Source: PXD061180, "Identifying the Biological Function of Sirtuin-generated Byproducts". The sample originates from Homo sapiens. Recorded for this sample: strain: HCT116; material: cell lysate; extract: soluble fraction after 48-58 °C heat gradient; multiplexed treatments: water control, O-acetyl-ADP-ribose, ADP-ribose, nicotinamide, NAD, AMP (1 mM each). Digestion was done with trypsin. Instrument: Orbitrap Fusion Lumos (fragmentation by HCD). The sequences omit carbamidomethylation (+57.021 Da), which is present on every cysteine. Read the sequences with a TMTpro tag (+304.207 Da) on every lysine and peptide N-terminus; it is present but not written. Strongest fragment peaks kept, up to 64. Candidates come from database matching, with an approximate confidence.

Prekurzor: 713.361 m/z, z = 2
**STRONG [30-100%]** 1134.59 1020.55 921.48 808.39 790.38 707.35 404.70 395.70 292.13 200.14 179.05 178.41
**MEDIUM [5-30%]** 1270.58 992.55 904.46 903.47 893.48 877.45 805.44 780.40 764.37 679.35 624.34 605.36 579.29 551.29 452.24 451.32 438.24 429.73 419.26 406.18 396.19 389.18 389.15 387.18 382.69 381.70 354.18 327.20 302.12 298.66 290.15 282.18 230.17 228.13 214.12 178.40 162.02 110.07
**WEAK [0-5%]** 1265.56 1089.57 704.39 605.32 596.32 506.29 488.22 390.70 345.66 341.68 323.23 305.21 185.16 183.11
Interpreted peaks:
y1 +C	179.05
y2 +L	292.13
y3 +N	406.18
b1 +N	419.26
b2 +C	579.29
b3 +Q	707.35
b4 +T	808.39
b5 +L	921.48
b6 +V	1020.55
b7 +N	1134.59
y3-17	389.15
y4-17	488.22
b4-18	790.38
b5-18	903.47
b5-17	904.46
a2	551.29
a3	679.35
a4	780.40
a5	893.48
a6	992.55
int(NL-28)	200.14
int(VN)	214.12
int(NL)	228.13
int(LVN)	327.20
intact tag	305.21
Proposed peptide: NCQTLVNLC, probability 99%
Formula: C52[13C]7H101N15[15N]2O19S2
Theoretical neutral mass: 1424.7077 Da
Backbone bonds with an ion: 8 of 8
Protein: Neurogenic locus notch homolog protein 2 (NOTCH2, Q04721)
Residues: 1059-1067
Species: Homo sapiens
Stretches of unproven order: none